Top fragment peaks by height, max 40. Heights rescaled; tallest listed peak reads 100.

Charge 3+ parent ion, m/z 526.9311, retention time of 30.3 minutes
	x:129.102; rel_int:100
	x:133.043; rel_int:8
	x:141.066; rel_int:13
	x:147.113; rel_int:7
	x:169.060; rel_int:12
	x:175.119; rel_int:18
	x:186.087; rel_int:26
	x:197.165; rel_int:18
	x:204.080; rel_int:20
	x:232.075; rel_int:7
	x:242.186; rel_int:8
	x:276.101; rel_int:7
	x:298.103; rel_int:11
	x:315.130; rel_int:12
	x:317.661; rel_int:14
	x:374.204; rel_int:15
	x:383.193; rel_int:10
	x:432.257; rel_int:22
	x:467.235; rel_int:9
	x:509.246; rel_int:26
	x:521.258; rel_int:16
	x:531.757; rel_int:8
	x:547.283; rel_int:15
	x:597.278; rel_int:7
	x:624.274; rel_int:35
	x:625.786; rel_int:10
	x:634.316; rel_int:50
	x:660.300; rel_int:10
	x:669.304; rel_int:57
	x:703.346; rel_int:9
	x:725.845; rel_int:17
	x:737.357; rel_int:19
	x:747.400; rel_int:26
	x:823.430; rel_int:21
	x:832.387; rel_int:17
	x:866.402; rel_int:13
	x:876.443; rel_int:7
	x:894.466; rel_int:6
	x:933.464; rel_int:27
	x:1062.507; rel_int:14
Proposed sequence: KISGMEGELSDKER (99%)
Calculated monoisotopic mass: 1577.7719 Da
Explained intensity: 51%
Neutral mass: 1577.771 Da
Residues the ladder does not order: K12-E13
Peak identities: 175.119 (y1) | 432.257 (y3) | 547.283 (y4) | 634.316 (y5) | 317.661 (y5++) | 747.400 (y6) | 374.204 (y6++) | 876.443 (y7) | 933.464 (y8) | 467.235 (y8++) | 1062.507 (y9) | 531.757 (y9++) | 597.278 (y10++) | 625.786 (y11++) | 669.304 (y12++) | 725.845 (y13++) | 242.186 (b2) | 703.346 (b7) | 832.387 (b8) | 660.300 (y12-H2O++) | 521.258 (prec-NH3+++) | 276.101 (internal SGM)
Likely also present: ANELDGYNR/2 at m/z 526.24, with 186.087 (b2) | 315.130 (b3) | 509.246 (y4) | 624.274 (y5) | 737.357 (y6) | 866.402 (y7)

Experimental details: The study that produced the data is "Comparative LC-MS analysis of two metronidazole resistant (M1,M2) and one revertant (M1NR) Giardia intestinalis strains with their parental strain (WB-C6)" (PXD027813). The sample material stems from Giardia lamblia ATCC 50803. Protease for the digest: trypsin. These are HCD spectra acquired on Q Exactive Plus.